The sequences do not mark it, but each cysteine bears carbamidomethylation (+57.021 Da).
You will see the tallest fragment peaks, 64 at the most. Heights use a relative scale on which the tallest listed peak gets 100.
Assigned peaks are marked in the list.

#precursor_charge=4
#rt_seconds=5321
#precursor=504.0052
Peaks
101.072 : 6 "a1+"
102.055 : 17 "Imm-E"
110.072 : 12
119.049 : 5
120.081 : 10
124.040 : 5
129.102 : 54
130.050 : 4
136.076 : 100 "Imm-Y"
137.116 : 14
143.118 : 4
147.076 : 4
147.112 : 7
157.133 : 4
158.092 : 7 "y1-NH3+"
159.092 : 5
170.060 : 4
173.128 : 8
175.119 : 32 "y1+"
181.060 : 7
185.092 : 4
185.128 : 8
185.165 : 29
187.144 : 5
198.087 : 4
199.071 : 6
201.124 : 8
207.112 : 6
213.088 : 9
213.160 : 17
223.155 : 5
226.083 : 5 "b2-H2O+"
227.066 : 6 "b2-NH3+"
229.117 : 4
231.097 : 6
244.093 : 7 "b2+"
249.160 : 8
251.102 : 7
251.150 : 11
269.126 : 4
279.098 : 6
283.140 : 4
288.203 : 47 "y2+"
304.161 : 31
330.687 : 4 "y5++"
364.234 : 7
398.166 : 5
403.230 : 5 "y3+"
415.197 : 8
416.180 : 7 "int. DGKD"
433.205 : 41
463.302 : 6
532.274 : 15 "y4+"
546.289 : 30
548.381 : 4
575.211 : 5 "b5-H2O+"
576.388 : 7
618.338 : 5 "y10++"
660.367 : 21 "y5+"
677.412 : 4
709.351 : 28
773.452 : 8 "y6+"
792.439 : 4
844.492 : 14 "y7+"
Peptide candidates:
#1 QDAYDGKDYIALKEDLR (confidence 99%)
Modified residues: none
Elemental formula: C88H137N23O31
Calculated monoisotopic mass: 2011.9851 Da
Intensity explained: 40%
Precursor neutral mass: 2011.992 Da
Order taken from the database: Q1-D2, A3-K7, D8-I10

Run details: The biological source of the sample is Homo sapiens. Sample details: material: breast tumour tissue (FFPE) spiked with super-SILAC mix. The technique used to fragment the peptides was HCD.